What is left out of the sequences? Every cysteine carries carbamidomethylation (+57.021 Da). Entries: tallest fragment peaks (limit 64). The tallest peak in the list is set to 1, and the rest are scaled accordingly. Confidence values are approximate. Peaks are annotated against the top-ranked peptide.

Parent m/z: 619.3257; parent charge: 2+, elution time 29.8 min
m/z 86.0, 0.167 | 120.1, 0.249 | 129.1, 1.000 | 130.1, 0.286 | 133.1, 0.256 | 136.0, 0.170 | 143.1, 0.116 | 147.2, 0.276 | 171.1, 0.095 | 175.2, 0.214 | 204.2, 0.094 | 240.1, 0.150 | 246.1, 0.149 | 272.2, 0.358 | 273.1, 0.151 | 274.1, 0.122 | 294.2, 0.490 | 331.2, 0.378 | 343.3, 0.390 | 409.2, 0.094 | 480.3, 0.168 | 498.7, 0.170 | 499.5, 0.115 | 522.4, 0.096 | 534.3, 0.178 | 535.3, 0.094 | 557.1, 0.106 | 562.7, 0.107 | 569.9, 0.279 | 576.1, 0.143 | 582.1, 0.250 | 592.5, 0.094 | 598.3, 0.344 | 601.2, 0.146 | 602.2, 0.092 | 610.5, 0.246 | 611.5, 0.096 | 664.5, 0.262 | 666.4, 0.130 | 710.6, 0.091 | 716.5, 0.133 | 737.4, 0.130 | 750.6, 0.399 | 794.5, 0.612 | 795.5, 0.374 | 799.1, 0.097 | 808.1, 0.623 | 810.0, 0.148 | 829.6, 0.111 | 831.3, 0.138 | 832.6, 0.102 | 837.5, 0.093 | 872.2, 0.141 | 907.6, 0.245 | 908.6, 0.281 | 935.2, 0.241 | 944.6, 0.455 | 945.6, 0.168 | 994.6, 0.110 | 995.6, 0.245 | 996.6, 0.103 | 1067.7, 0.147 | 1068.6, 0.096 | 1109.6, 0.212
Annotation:
ion	m/z
y_1	147.2
y_2	294.2
y_3	409.2
y_4	522.4
y_6	750.6
y_7	837.5
y_8	908.6
y_9	995.6
y_11	1109.6
b_8	716.5
b_9	829.6
b_10	944.6
y_1-H2O	129.1
precursor-H2O++	610.5
imm(F)	120.1
b_10 13C	945.6
y_9 13C	996.6
Peptide call: KGGSASVELDFK
Est. probability: 0.99
Also possible: n/a
Modifications: none
Matched intensity: 34%
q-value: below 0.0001
Protein: Uncharacterized protein (TGME49_286600, S8FBH9)
Location: 176-187
Protein's organism: Toxoplasma gondii
Neutral mass: 1236.637 Da

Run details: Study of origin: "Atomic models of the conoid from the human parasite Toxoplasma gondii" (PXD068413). The sample originates from Toxoplasma gondii. Proteins were cut into peptides with trypsin. What were the spectra measured on? Orbitrap Eclipse. The fragment scans are low resolution (about ±0.5 m/z).